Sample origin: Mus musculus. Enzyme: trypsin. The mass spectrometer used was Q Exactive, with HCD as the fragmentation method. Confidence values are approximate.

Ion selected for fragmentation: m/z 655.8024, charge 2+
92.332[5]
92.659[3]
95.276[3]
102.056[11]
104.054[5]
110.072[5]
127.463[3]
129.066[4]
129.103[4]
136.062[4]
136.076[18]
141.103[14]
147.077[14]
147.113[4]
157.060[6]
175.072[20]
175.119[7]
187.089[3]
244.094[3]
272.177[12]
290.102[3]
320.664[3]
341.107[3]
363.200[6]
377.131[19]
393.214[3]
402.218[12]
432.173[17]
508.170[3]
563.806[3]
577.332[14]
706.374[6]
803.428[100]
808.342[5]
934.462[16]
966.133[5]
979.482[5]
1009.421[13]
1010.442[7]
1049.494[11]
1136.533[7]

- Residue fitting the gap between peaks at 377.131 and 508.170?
  The two peaks differ by 131.039; this matches methionine (M), residue mass 131.040.

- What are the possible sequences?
  SSSDMPETITSR, near certain

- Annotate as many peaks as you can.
  175.119: y1 +R, 363.200: y3 +TS, 577.332: y5 +TI, 706.374: y6 +E, 803.428: y7 +P, 402.218: y7^2, 934.462: y8 +M, 1049.494: y9 +D, 1136.533: y10 +S, 175.072: b2 +SS, 377.131: b4 +SD, 508.170: b5 +M, 393.214: y7-18^2, 157.060: b2-18, 244.094: b3-18, 147.077: a2, 290.102: int SSD, 102.056: immonium E, 104.054: immonium M

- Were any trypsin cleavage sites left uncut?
  Zero missed sites.